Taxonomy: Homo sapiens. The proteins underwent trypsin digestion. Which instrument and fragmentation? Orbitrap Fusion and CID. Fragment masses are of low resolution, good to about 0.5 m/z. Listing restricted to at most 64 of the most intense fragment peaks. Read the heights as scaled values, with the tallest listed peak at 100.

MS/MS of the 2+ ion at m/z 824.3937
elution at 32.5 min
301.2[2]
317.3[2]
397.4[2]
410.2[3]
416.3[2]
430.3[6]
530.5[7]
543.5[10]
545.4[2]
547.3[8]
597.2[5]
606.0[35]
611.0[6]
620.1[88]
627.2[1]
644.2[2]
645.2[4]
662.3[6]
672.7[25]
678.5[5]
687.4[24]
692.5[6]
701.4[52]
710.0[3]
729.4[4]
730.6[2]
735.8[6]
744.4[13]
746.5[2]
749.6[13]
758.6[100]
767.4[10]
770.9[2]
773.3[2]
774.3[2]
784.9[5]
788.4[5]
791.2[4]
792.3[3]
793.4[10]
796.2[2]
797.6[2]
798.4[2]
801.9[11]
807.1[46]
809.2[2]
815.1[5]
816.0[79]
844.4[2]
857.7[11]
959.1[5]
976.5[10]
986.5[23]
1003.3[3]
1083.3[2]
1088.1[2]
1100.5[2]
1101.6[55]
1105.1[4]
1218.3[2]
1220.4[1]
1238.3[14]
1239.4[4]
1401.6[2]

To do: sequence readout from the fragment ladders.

From precursor m/z 824.3937 and charge 2+, the neutral mass comes to 1646.773 Da.

From a start of water plus a proton (19.018), the y ions read from the C-terminal end:
y? 410.2: +391.2 = a gap, not read here
y? 547.3: +137.1 = H
y? 662.3: +115.0 = D
y? 791.2: +128.9 = E
y? 976.5: +185.3 = a mass that would fit A + N, or G + Q
Beyond the last y ion, up to the whole peptide (MH+): 671.3 = a gap, not read here

The b series is read from the N-terminus and starts from a proton (1.007):
b1 317.3: +316.3 = S with the terminal +229.16
b2 430.3: +113.0 = L/I
b3 543.5: +113.2 = L/I
b4 672.7: +129.2 = E
b5 729.4: +56.7 = G
b6 857.7: +128.3 = Q
b7 986.5: +128.8 = E
b8 1101.6: +115.1 = D

The steps fix [+229.1629]-SLLEGQEDH<391.2>, where a mass stands for residues that they leave open. L stands for leucine or isoleucine, which have the same mass.

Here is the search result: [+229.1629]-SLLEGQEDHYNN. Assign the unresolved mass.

391.2 Da is YNN, whose residues add up to 391.149.
Its calculated mass is 1646.774 Da, and the precursor gives 1646.773.

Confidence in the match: 0.99
Fragment ions: 410.2: y3 +YNN, 547.3: y4 +H, 662.3: y5 +D, 791.2: y6 +E, 976.5: y8 +GQ, 317.3: b1 +[+229.1629]-S, 430.3: b2 +L, 543.5: b3 +L, 672.7: b4 +E, 729.4: b5 +G, 857.7: b6 +Q, 986.5: b7 +E, 1101.6: b8 +D, 620.1: b9^2 +H, 758.6: b11^2 +YN, 645.2: y5-NH3, 774.3: y6-NH3, 749.6: b11-H2O^2, 701.4: b10^2 or a5, 730.6: b5 isotope